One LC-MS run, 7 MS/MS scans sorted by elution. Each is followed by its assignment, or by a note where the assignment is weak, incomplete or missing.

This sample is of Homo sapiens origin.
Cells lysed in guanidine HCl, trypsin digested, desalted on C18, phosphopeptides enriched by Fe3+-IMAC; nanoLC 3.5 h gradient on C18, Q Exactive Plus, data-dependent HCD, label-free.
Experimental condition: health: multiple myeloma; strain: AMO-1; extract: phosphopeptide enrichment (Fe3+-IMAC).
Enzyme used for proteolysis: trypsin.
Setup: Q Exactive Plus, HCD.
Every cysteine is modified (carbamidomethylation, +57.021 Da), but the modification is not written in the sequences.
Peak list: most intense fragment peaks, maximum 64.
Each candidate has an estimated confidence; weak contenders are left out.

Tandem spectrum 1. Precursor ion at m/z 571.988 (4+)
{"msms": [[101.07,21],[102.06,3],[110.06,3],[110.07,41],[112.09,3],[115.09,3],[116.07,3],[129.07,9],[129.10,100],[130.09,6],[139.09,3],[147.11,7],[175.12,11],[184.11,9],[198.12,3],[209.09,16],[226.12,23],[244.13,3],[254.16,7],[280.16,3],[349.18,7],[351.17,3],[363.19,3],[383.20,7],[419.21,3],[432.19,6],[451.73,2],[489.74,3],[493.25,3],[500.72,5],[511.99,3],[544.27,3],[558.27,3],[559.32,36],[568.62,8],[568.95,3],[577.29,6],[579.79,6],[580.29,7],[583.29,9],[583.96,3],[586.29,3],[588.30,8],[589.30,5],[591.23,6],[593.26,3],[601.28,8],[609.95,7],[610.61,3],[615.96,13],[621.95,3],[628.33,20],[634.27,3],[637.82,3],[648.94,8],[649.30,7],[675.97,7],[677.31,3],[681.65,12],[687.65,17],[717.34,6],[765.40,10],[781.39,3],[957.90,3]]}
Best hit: DKPRS(ph)TS(ph)PAGQHHS(ph)PISSR, 55%; or DKPRST(ph)S(ph)PAGQHHS(ph)PISSR, 30%; or DKPRS(ph)T(ph)SPAGQHHS(ph)PISSR, 5%
Localization is not certain.
Fragment ions (best match): 101.07 [Q immonium], 110.07 [H immonium], 112.09 [R-NH3 immonium], 175.12 [y1+], 226.12 [b2-H2O+], 244.13 [b2+], 280.16 [y5++], 349.18 [y3+], 383.20 [y7-H3PO4++], 432.19 [y7++], 451.73 [y8-H3PO4++], 500.72 [y8++], 544.27 [y10-H3PO4++], 559.32 [y5+], 579.79 [y11-H3PO4++], 580.29 [y11-H3PO4++ M+1], 593.26 [y10++], 677.31 [y12++], 765.40 [y7-H3PO4+]

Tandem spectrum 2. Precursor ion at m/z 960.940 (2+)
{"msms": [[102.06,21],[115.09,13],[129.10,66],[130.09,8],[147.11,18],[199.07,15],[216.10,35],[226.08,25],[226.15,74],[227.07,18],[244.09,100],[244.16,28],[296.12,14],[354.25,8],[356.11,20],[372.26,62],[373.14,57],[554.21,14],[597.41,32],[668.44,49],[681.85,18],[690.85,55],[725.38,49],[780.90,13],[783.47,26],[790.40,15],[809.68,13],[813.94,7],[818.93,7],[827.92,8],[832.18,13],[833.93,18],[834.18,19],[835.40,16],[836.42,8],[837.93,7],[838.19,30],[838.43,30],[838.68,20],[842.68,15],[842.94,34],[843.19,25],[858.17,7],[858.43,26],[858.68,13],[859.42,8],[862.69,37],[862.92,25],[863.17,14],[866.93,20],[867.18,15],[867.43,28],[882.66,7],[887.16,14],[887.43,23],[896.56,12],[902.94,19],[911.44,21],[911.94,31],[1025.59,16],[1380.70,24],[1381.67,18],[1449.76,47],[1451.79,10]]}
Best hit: NEEPS(ph)EEEIDAPKPKK at M+1, 99%
Fragment ions: 102.06 [E immonium], 129.10 [y1-H2O+], 130.09 [y1-NH3+], 147.11 [y1+], 216.10 [a2+], 226.08 [b2-H2O+], 227.07 [b2-NH3+], 244.09 [b2+], 354.25 [y3-H2O+], 356.11 [b3-NH3+], 372.26 [y3+], 373.14 [b3+], 597.41 [y5+], 668.44 [y6+], 725.38 [y13-H3PO4++], 783.47 [y7+], 896.56 [y8+], 1449.76 [y13-H3PO4+]

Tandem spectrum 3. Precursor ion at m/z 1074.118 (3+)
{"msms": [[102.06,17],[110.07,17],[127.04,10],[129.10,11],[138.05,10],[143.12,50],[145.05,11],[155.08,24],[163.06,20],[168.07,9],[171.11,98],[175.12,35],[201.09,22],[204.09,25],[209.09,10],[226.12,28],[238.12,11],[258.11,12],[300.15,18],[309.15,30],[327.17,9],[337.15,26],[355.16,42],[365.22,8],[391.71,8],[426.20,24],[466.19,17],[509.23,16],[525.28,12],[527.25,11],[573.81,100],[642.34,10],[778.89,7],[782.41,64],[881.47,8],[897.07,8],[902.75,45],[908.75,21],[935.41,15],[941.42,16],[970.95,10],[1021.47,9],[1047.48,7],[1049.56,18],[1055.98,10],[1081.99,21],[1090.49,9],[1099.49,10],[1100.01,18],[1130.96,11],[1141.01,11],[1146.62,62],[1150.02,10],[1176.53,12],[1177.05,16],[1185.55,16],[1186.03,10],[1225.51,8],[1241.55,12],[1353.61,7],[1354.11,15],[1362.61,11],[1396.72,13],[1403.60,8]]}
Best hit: VAEPGAEATSS(ph)TGEES(ph)GSEHPPAVPMHNKR at M+1, 25%; or VAEPGAEATS(ph)STGEES(ph)GSEHPPAVPMHNKR at M+1, 25%; or VAEPGAEAT(ph)SSTGEES(ph)GSEHPPAVPMHNKR at M+1, 15%
Localization is not certain.
Fragment ions (best match): 102.06 [E immonium], 110.07 [H immonium], 143.12 [a2+], 155.08 [PG internal], 171.11 [b2+], 175.12 [y1+], 201.09 [AE internal], 226.12 [PGA internal], 258.11 [GAE internal], 300.15 [b3+], 355.16 [AEPG internal], 365.22 [PPAV internal], 391.71 [y6++], 426.20 [PGAEA internal], 525.28 [y9++], 527.25 [PGAEAT internal], 573.81 [y10++], 642.34 [y11++], 778.89 [y14++], 782.41 [y6+], 881.47 [y7+], 970.95 [y18-H3PO4++], 1021.47 [y19-H3PO4++], 1049.56 [y9+], 1146.62 [y10+]

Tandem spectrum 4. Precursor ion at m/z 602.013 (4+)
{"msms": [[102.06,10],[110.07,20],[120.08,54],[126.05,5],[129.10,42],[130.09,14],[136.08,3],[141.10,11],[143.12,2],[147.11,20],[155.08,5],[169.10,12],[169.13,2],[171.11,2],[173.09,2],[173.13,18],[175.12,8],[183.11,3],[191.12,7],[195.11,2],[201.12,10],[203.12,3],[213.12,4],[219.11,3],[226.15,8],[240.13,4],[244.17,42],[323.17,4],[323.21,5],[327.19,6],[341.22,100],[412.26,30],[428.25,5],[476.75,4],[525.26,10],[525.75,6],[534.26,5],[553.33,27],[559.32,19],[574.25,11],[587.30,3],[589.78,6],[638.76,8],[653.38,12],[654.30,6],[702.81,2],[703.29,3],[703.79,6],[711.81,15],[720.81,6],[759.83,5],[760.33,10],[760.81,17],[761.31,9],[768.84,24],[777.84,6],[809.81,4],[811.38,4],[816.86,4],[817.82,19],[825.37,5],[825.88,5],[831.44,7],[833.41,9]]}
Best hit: KDAPVDHLGTEHCY(ph)DSSAPPK at M+1, 35%; or KDAPVDHLGTEHCYDS(ph)SAPPK at M+1, 15%; or KDAPVDHLGTEHCYDSS(ph)APPK at M+1, 5%
Localization is not certain.
Fragment ions (best match): 102.06 [E immonium], 110.07 [H immonium], 129.10 [y1-H2O+], 130.09 [y1-NH3+], 136.08 [Y immonium], 147.11 [y1+], 171.11 [y3++], 226.15 [y2-H2O+], 244.17 [y2+], 323.21 [y3-H2O+], 341.22 [y3+], 412.26 [y4+]

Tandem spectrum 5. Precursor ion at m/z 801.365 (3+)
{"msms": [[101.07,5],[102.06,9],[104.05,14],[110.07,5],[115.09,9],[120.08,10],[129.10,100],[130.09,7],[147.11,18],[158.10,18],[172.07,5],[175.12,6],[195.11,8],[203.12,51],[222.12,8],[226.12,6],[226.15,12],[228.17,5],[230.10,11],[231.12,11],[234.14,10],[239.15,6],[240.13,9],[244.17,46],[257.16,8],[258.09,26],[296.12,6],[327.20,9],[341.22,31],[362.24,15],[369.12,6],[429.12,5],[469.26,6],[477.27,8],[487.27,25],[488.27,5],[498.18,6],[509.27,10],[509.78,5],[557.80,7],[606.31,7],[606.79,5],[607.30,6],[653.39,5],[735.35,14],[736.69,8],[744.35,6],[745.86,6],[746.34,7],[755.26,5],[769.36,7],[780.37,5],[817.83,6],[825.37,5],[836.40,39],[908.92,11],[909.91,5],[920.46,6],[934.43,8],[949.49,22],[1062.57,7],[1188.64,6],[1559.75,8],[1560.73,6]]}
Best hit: MVKQPCPSES(ph)DIITEEDKSK at M+1, 50%; or MVKQPCPS(ph)ESDIITEEDKSK at M+1, 45%
Localization is not certain.
Fragment ions (best match): 101.07 [Q immonium], 102.06 [E immonium], 104.05 [M immonium], 129.10 [y1-H2O+], 130.09 [y1-NH3+], 147.11 [y1+], 203.12 [a2+], 231.12 [b2+], 234.14 [y2+], 362.24 [y3+], 469.26 [b4-H2O+], 477.27 [y4+], 487.27 [b4+], 606.31 [y5+], 735.35 [y6+], 744.35 [b6+], 780.37 [y14-H3PO4++], 836.40 [y7+], 908.92 [y16-H3PO4++], 949.49 [y8+], 1062.57 [y9+], 1559.75 [y14-H3PO4+]

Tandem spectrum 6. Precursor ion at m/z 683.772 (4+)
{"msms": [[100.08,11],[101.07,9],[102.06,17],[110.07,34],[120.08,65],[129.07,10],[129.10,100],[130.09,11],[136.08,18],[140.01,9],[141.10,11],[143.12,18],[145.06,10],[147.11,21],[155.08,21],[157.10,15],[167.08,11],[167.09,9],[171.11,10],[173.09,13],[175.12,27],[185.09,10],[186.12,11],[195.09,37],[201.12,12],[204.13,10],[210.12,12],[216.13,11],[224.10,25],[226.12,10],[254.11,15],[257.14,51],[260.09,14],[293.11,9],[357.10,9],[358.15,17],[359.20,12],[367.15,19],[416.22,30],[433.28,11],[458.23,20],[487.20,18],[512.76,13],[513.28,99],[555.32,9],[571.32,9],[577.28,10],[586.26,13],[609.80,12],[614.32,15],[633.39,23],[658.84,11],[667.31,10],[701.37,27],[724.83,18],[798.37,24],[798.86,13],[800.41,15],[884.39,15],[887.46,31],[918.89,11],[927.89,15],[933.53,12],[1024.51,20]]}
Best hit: ATS(ph)PS(ph)SSVSGDFDDGHHSVSTPGPSR at M+1, 20%; or ATS(ph)PSS(ph)SVSGDFDDGHHSVSTPGPSR at M+1, 15%; or ATS(ph)PSSS(ph)VSGDFDDGHHSVSTPGPSR at M+1, 15%; or ATSPS(ph)S(ph)SVSGDFDDGHHSVSTPGPSR at M+1, 10%
Localization is not certain.
Fragment ions (best match): 110.07 [H immonium], 120.08 [F immonium], 145.06 [SG internal], 155.08 [b2-H2O+], 157.10 [PS-CO internal], 167.08 [PS-H2O internal], 167.09 [GH-CO internal], 173.09 [b2+], 175.12 [y1+], 185.09 [PS internal], 195.09 [GH internal], 257.14 [y5++], 260.09 [SGD internal], 359.20 [y3+], 416.22 [y4+], 512.76 [y10++], 513.28 [y5+], 609.80 [y12++], 614.32 [y6+], 667.31 [y13++], 724.83 [y14++], 798.37 [y15++], 884.39 [y17++], 887.46 [y9+], 927.89 [y18++], 1024.51 [y10+]

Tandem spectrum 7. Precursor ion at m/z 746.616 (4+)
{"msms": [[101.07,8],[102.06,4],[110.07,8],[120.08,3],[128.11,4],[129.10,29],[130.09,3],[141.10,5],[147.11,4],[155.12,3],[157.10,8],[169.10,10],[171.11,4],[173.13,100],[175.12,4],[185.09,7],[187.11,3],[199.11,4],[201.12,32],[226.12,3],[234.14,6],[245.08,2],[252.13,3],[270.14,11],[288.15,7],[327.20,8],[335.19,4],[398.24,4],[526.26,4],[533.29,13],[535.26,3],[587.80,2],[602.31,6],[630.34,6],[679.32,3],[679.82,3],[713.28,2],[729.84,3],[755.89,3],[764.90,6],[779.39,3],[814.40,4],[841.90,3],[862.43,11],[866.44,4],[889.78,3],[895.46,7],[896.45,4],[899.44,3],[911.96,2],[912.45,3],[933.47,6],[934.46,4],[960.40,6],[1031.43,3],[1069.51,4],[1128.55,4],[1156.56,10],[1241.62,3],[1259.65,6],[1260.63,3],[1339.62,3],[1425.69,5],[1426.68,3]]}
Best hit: TVSPSTIRDGPSSAPATPTKAPYS(ph)PTTSK at M+1, 90%
Fragment ions: 129.10 [y1-H2O+], 130.09 [y1-NH3+], 141.10 [AP-CO internal], 147.11 [y1+], 157.10 [SP-CO internal], 169.10 [AP internal], 171.11 [TP-CO internal], 173.13 [a2+], 185.09 [SP internal], 187.11 [VS internal], 199.11 [TP internal], 201.12 [b2+], 234.14 [y2+], 270.14 [b3-H2O+], 288.15 [b3+], 327.20 [PTK internal], 335.19 [y3+], 398.24 [PTKA internal], 533.29 [y5+], 602.31 [y6-H3PO4+], 630.34 [y12-H3PO4++], 679.32 [y12++], 679.82 [y12++ M+1], 729.84 [y13++], 764.90 [y15-H3PO4++], 862.43 [y8-H3PO4+], 912.45 [b19++], 933.47 [y9-H3PO4+], 960.40 [y8+], 1031.43 [y9+], 1259.65 [y12-H3PO4+], 1339.62 [b14-NH3+]